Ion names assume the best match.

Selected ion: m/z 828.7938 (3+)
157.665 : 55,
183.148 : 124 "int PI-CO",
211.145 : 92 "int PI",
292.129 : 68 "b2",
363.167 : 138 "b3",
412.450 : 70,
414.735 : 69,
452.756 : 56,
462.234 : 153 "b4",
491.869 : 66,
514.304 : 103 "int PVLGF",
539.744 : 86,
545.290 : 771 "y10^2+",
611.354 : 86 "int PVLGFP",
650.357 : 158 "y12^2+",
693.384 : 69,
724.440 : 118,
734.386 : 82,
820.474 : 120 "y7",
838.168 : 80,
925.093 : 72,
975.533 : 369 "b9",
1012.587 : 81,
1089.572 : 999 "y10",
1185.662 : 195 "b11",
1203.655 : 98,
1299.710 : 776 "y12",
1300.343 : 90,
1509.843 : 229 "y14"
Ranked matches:
1. YQAVPVLGFPIPLPGDAFQVLSR (90%)
Monoisotopic mass: 2483.3577 Da | Precursor error: +0.8 ppm | Explained intensity: 80% | Bond coverage: 7 of 22 | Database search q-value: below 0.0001 | Protein: Uncharacterized protein (FEAC_14270, A0A0D8FU33) | Position in protein: 33-55 | Measured neutral mass: 2483.360 Da | Residues whose order the peaks leave open: Y1-Q2, P5-F9, P10-I11, P12-L13, P14-D16, A17-R23

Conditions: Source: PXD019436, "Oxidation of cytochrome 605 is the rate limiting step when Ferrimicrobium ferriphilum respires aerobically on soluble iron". In terms of species, the sample is from Ferrimicrobium acidiphilum DSM 19497. Experimental condition: strain: DSM 19497; material: cells. Protein digestion was performed with trypsin. Note that the data were acquired on Orbitrap Fusion with HCD fragmentation.